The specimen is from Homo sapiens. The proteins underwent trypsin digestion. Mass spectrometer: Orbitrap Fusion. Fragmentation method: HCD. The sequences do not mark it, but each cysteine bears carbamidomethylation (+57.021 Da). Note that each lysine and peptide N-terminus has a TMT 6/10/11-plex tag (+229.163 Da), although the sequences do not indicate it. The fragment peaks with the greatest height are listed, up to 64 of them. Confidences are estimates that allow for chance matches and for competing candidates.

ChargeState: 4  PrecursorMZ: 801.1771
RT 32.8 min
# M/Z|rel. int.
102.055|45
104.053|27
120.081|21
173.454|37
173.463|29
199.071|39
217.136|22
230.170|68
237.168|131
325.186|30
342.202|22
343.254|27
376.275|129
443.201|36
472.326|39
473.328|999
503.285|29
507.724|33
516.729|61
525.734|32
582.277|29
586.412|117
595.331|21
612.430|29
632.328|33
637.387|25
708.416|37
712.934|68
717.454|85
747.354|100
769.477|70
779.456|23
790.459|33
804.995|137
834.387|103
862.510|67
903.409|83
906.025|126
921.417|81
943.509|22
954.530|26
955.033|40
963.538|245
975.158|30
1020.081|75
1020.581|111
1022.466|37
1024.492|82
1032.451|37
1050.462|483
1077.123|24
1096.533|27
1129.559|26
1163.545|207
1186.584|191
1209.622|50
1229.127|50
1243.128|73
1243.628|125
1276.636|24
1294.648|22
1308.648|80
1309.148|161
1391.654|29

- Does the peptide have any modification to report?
  None to report.

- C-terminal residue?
  Lysine, written K.

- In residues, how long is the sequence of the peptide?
  24 amino acid residues.

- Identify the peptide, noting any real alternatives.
  1. ICEDSSELLDSDALNRPLNIMIPK (confidence 99%)

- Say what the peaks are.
  102.055 (imm E) | 104.053 (imm M) | 230.170 (cleaved tag) | 237.168 (y2^2) | 325.186 (int. PLN) | 342.202 (int. LLD) | 343.254 (b1) | 376.275 (y1) | 473.328 (y2) | 503.285 (b2) | 586.412 (y3) | 632.328 (b3) | 712.934 (y10^2) | 717.454 (y4) | 747.354 (b4) | 769.477 (y11^2) | 804.995 (y12^2) | 834.387 (b5) | 862.510 (y13^2) | 903.409 (b6-H2O) | 906.025 (y14^2) | 921.417 (b6) | 954.530 (y15-H2O^2) | 955.033 (y15-NH3^2) | 963.538 (y15^2) | 1020.081 (y16^2) | 1020.581 (y16^2 13C) | 1022.466 (a7) | 1024.492 (b16^2) | 1032.451 (b7-H2O) | 1050.462 (b7) | 1129.559 (b18^2) | 1163.545 (b8) | 1186.584 (b19^2) | 1243.128 (b20^2) | 1243.628 (b20^2 13C) | 1276.636 (b9) | 1308.648 (b21^2) | 1309.148 (b21^2 13C) | 1391.654 (b10)

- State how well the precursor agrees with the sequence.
  From the calculated m/z, 801.1779, an error of -1.1 ppm follows.

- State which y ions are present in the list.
  y1, y2, y3, y4, y10, y11, y12, y13, y14, y15 and y16.

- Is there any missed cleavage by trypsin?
  Missed cleavages: none.